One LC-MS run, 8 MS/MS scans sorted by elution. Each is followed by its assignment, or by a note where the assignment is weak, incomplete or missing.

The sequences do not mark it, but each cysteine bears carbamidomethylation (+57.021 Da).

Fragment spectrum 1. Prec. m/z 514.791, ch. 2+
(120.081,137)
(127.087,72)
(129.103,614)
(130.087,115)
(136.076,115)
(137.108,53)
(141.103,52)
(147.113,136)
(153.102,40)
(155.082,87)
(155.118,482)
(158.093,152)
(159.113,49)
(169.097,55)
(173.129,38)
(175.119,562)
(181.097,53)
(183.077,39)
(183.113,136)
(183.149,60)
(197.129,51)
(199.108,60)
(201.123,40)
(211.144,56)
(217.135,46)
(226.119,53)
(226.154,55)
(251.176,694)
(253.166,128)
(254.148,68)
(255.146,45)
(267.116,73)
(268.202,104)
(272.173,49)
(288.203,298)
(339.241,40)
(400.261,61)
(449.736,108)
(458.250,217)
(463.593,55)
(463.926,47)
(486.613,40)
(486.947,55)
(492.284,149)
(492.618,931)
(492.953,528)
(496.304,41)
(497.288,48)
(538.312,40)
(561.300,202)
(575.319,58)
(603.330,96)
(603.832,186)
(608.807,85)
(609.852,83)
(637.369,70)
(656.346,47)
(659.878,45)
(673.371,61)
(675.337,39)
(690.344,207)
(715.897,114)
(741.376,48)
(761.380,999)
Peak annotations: y1-NH3 158.093; y1 175.119; b2-NH3 251.176; b5-H2O²⁺ 254.148; b2 268.202; y2 288.203; b3 339.241; y5 561.300; y6 690.344; b7 741.376; y7 761.380
Leading candidate: (+26.02)-LKAEGSEIR (more likely than not)

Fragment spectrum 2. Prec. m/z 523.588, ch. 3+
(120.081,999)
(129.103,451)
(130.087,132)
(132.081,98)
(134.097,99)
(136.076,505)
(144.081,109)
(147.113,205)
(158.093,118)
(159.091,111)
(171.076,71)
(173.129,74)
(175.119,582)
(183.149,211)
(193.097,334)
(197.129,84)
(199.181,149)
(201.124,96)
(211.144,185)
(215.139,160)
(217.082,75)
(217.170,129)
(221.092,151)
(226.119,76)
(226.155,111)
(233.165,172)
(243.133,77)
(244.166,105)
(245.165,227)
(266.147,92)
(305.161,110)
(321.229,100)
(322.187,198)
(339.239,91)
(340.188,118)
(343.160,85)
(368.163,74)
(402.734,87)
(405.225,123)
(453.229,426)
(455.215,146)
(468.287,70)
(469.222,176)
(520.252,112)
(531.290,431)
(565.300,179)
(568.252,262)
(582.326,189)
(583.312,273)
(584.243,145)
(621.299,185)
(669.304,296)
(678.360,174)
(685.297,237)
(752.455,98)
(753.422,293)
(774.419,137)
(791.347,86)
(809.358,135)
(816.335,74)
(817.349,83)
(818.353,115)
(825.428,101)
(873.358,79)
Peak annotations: imm F 120.081; y1-NH3 158.093; y1 175.119; b2 226.155; y2-NH3 305.161; b3-H2O 321.229; y2 322.187; b3 339.239; b6-NH3²⁺ 340.188; y3 453.229; int(PLEN(+0.98)) 455.215; b4 468.287; b5-H2O 565.300; y4 568.252; b5 583.312; y5 669.304; b7 753.422; y7-CH4SO 809.358; y6 816.335; y7 873.358
Leading candidate: KPLEN(+0.98)LGM(+15.99)TDMFR (highly likely); else KPLEN(+0.98)LGMTDM(+15.99)FR (less likely)

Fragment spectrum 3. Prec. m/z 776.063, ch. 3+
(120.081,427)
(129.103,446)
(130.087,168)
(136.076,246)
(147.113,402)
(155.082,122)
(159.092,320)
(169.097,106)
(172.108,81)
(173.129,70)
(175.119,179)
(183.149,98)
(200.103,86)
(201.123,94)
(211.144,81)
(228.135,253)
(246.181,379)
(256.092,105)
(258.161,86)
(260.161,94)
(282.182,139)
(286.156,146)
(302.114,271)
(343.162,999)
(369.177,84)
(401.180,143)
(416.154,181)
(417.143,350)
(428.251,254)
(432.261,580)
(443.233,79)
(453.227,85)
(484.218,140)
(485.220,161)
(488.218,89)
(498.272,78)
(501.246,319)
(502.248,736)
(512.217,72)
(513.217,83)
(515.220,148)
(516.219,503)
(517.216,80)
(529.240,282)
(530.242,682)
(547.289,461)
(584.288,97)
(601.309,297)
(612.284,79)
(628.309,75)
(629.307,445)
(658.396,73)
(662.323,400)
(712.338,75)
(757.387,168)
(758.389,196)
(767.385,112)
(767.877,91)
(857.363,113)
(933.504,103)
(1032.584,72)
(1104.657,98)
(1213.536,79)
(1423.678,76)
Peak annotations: imm F 120.081; y1-H2O 129.103; y1-NH3 130.087; y1 147.113; a2 172.108; b2 200.103; y6 658.396; y10 1104.657
Leading candidate: QADFTSLSDQEPLHVAQALQK (less likely)

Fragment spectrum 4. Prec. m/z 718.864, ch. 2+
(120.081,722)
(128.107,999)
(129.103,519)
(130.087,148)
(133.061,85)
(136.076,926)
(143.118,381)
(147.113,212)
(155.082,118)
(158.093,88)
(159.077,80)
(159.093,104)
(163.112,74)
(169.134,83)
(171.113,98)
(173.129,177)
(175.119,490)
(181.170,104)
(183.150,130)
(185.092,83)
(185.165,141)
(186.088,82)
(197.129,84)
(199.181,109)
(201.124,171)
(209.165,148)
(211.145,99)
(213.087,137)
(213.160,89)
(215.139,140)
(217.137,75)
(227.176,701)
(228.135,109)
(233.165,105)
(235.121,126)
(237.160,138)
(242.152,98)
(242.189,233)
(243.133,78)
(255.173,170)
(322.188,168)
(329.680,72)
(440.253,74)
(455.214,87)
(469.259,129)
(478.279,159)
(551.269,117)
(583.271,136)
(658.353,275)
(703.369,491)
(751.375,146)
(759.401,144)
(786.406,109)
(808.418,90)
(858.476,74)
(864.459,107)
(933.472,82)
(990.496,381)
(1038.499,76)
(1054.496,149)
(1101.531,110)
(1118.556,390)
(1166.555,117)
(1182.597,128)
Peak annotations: imm F 120.081; a1 128.107; y1-NH3 158.093; y1 175.119; a2 227.176; b2-H2O 237.160; b2 255.173; y2 322.188; b4 440.253; y3 469.259; y9-NH3²⁺ 583.271; y5 703.369; y6-CH4SO 786.406; y7-CH4SO 933.472; y8-CH4SO 990.496; y8 1054.496; y9-CH4SO 1118.556
Leading candidate: (+42.01)-LVQGFM(+15.99)PHFFR (more likely than not)

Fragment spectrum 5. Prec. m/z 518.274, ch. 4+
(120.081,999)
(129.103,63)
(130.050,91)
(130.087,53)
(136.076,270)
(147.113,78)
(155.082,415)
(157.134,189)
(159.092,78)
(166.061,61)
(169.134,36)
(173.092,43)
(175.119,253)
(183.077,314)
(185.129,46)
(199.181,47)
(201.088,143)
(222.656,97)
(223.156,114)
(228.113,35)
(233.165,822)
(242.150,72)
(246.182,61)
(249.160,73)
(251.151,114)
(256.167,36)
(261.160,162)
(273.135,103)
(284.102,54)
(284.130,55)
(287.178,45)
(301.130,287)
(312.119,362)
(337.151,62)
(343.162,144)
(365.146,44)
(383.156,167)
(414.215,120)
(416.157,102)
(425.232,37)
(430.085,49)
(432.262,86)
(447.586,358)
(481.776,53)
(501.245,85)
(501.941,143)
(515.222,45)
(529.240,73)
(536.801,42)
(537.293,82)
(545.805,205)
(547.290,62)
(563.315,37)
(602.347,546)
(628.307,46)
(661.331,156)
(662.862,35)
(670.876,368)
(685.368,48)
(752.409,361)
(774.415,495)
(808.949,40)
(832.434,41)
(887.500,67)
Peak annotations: imm F 120.081; imm Y 136.076; int(AI-CO) 157.134; a2 173.092; y1 175.119; b2-H2O 183.077; int(AI) 185.129; b2 201.088; y3²⁺ 222.656; int(HL-CO) 223.156; int(LF-CO) 233.165; int(LQ) 242.150; int(HL) 251.151; int(AAI) 256.167; int(LF) 261.160; int(YH-CO) 273.135; y4²⁺ 287.178; int(YH) 301.130; b3 312.119; b4-H2O 365.146; b4 383.156; int(IYH) 414.215; y6²⁺ 425.232; y10³⁺ 447.586; y7²⁺ 481.776; y11³⁺ 501.941; y8-H2O²⁺ 536.801; y8-NH3²⁺ 537.293; y8²⁺ 545.805; y13³⁺ 563.315; y9²⁺ 602.347; y10²⁺ 670.876; y5-NH3 685.368; y11²⁺ 752.409; y12²⁺ 808.949; y6-NH3 832.434
Leading candidate: EAE(-18.01)AAIYHLQLFEELRR (more likely than not)

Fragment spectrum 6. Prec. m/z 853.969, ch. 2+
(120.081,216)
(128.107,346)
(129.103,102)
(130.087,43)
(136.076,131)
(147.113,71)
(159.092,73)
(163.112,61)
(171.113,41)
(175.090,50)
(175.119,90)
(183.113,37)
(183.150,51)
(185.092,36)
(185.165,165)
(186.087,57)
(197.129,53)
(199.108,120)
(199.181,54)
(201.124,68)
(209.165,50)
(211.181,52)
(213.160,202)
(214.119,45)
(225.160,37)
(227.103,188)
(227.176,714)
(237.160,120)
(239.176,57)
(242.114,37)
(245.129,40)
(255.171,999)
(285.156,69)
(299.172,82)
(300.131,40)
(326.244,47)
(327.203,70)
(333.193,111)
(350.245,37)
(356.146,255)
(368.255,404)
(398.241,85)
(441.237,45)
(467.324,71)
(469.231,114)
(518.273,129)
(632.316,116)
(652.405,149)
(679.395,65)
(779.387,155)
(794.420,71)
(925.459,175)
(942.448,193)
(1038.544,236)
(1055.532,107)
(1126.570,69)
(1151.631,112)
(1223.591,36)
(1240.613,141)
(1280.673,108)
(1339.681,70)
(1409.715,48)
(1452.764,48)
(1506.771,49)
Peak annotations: imm F 120.081; a1 128.107; y1-H2O 129.103; y1-NH3 130.087; imm Y 136.076; y1 147.113; imm W 159.092; int(VL-CO) 185.165; int(NA) 186.087; int(VL) 213.160; int(VN) 214.119; a2 227.176; b2-H2O 237.160; b2 255.171; int(VNA) 285.156; int(NAL) 299.172; int(NGQ) 300.131; int(LVN) 327.203; y2 333.193; b3-H2O 350.245; b3 368.255; int(LVNA) 398.241; b4 467.324; y4 518.273; y5 632.316; b6 652.405; y6 779.387; y7 942.448; y8 1055.532; y9 1126.570; y10-NH3 1223.591; y10 1240.613; y11 1339.681; y12 1452.764
Leading candidate: (+42.01)-LVLVNALYFNGQWK (highly likely)

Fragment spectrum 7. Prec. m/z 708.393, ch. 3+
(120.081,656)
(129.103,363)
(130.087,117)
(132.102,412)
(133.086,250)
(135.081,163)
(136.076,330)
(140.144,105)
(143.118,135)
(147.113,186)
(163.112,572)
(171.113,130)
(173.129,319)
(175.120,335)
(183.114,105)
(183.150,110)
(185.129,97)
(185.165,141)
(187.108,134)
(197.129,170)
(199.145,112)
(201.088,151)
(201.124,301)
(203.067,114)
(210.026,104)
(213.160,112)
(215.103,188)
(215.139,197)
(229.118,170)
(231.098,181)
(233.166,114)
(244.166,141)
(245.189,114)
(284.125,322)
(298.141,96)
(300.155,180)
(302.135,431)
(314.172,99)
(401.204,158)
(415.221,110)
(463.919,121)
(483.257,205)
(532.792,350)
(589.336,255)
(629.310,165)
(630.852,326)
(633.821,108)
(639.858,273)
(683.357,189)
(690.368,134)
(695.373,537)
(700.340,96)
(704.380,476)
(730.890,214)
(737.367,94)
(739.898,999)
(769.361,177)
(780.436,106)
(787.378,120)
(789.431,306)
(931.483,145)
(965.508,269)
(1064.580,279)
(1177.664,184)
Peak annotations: y1 132.102; y2 245.189; int(TEA-H2O) 284.125; int(LAD) 300.155; int(TEA) 302.135; int(AEL) 314.172; int(TEAV) 401.204; int(LTEA) 415.221; b9²⁺ 483.257; b10²⁺ 532.792; b11²⁺ 589.336; b12-H2O²⁺ 630.852; b12²⁺ 639.858; b13-H2O²⁺ 695.373; b13²⁺ 704.380; b14-H2O²⁺ 730.890; b14²⁺ 739.898; b15²⁺ 789.431; b18-NH3²⁺ 931.483; b9 965.508; b10 1064.580; b11 1177.664
Leading candidate: TKVHAELADVLTEAVVDSIL (highly likely)

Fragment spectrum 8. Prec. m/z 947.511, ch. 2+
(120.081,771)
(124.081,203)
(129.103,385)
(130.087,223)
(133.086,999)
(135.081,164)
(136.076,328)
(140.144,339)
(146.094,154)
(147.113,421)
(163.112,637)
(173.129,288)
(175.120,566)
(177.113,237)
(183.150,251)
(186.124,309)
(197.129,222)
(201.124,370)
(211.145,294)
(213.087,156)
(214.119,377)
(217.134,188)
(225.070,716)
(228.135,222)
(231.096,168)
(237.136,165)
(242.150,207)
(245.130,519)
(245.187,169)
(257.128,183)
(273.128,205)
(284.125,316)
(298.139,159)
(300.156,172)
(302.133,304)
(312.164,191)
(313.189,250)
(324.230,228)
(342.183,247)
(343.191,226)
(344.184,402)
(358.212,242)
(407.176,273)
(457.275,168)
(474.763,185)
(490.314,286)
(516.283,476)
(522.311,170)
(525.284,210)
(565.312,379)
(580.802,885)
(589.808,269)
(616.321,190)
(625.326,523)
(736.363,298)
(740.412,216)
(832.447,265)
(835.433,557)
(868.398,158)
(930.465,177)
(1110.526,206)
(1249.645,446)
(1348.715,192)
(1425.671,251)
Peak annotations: b2 237.136; y2 245.187; int(TEA-H2O) 284.125; int(LAD) 300.156; int(TEA) 302.133; int(LTE) 344.184; b9²⁺ 474.763; b10-H2O²⁺ 516.283; b10²⁺ 525.284; b11-H2O²⁺ 580.802; b11²⁺ 589.808; b12-H2O²⁺ 616.321; b12²⁺ 625.326; b7 736.363; b8 835.433; b12 1249.645; b13 1348.715
Leading candidate: VHAELADVLTEAVVDSIL (almost certain)

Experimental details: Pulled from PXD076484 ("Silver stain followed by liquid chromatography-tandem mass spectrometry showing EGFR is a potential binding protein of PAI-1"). The sample is from Homo sapiens. The study sought proteins binding plasminogen activator inhibitor-1 (PAI-1, SERPINE1) in human pancreatic ductal adenocarcinoma cells. Flag-tagged PAI-1 was immunoprecipitated from Panc-1 cells, separated by gel with silver staining, and analysed by LC-MS/MS; EGFR emerged as a candidate binding partner. Digestion was done with trypsin. Spectra were recorded on Q Exactive Plus using HCD fragmentation.